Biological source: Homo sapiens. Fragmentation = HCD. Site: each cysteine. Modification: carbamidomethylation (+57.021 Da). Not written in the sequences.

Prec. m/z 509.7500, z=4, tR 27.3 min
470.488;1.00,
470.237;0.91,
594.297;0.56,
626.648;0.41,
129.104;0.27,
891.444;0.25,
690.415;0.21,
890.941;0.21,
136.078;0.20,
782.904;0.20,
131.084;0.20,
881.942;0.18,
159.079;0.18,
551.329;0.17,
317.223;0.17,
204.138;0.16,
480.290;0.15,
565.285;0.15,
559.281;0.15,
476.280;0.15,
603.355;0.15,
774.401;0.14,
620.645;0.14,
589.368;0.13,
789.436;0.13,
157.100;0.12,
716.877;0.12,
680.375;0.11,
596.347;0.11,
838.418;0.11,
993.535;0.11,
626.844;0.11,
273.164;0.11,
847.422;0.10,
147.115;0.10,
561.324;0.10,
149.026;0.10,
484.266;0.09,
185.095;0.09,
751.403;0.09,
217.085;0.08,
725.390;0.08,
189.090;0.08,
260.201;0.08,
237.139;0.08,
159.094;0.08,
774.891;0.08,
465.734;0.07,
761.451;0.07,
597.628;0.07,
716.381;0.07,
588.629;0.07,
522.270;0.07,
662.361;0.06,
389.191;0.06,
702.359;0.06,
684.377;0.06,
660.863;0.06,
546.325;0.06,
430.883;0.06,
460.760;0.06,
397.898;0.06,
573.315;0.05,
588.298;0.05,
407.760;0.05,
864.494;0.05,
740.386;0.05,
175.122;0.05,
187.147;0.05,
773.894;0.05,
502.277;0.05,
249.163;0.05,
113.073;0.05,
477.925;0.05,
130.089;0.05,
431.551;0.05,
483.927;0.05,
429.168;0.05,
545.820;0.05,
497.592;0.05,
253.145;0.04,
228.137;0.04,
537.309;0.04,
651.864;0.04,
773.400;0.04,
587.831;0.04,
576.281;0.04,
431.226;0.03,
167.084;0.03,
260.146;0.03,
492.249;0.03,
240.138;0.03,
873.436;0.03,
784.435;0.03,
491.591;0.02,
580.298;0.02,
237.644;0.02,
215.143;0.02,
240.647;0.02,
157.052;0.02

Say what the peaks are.
131.084 (a_2), 159.079 (b_2), 175.122 (y_1), 228.137 (a_3), 273.164 (y_4^2+), 397.898 (y_9^3+), 407.760 (y_6^2+), 429.168 (internal PSED), 470.237 (y_15^4+), 470.488 (y_15^4+ iso1), 483.927 (y_11^3+), 522.270 (y_12^3+), 537.309 (y_8-NH3^2+), 545.820 (y_8^2+), 546.325 (y_8^2+ iso1), 565.285 (y_13^3+), 587.831 (y_9-NH3^2+), 594.297 (y_14^3+), 596.347 (y_9^2+), 626.648 (y_15^3+), 651.864 (y_10-H2O^2+), 660.863 (y_10^2+), 716.381 (y_11-H2O^2+), 716.877 (y_11-NH3^2+), 725.390 (y_11^2+), 773.894 (y_12-H2O^2+), 782.904 (y_12^2+), 838.418 (y_13-H2O^2+), 847.422 (y_13^2+), 881.942 (y_14-H2O^2+), 890.941 (y_14^2+), 891.444 (y_14^2+ iso1)

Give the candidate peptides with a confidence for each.
ASPSEDEETFELRDRVR, secure